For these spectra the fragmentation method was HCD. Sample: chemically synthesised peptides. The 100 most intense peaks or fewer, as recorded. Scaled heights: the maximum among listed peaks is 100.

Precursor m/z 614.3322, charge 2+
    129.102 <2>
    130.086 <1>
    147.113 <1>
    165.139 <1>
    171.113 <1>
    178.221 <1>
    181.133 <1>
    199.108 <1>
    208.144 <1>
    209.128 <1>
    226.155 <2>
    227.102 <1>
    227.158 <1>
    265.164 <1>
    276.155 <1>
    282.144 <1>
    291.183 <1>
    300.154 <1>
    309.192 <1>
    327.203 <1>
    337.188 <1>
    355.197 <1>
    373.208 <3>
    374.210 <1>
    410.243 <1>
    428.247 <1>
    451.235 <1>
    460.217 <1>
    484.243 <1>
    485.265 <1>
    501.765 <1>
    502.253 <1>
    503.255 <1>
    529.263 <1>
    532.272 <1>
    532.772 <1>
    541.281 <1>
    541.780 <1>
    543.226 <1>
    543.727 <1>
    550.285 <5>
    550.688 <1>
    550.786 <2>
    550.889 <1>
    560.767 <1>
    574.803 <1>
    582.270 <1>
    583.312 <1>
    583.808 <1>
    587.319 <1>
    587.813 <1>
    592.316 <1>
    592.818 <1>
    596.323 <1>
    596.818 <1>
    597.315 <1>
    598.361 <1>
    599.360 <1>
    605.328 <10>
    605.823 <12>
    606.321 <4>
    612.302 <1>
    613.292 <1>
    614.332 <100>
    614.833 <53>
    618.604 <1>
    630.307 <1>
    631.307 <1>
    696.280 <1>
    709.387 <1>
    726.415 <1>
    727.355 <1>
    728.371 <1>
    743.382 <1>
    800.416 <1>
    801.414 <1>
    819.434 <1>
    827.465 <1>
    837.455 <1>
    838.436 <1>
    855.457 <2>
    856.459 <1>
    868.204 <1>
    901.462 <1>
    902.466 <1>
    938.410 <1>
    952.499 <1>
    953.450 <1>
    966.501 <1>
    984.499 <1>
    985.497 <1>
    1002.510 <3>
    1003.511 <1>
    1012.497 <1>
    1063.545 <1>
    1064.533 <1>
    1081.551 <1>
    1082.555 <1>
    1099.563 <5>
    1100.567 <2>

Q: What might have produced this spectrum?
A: KPTTGLQEPEK (99%)

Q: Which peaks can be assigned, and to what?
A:
  129.102 y1-H2O
  130.086 y1-NH3
  147.113 y1
  171.113 internal-GL
  199.108 internal-PT
  208.144 b2-H2O
  209.128 b2-NH3
  226.155 b2
  227.102 internal-EP
  227.158 b2 13C
  276.155 y2
  282.144 internal-PTT-H2O
  300.154 internal-PTT
  309.192 b3-H2O
  327.203 b3
  355.197 y3-H2O
  373.208 y3
  374.210 y3 13C
  410.243 b4-H2O
  428.247 b4
  451.235 y8^2+
  484.243 y4-H2O
  502.253 y4
  503.255 y4 13C
  532.272 b10-H2O^2+
  532.772 b10-H2O^2+ 13C
  541.281 b10^2+
  541.780 b10^2+ 13C
  550.285 y10^2+
  550.786 y10^2+ 13C
  598.361 b6
  599.360 b6 13C
  605.328 precursor-H2O^2+
  605.823 precursor-NH3^2+
  606.321 precursor-NH3^2+ 13C
  612.302 y5-H2O
  614.332 precursor^2+
  614.833 precursor^2+ 13C
  630.307 y5
  631.307 y5 13C
  709.387 b7-NH3
  726.415 b7
  800.416 y7
  801.414 y7 13C
  827.465 a8
  838.436 b8-NH3
  855.457 b8
  856.459 b8 13C
  901.462 y8
  902.466 y8 13C
  984.499 y9-H2O
  985.497 y9-H2O 13C
  1002.510 y9
  1003.511 y9 13C
  1063.545 b10-H2O
  1064.533 b10-NH3
  1081.551 b10
  1082.555 b10 13C
  1099.563 y10
  1100.567 y10 13C

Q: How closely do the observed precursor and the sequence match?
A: The calculated m/z is 614.3326, so the error is -0.7 ppm.

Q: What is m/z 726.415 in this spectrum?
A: m/z 726.415 represents b7, namely the first 7 residues (KPTTGLQ), charge 1+.

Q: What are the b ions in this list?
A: b2, b3, b4, b6, b7, b8 and b10.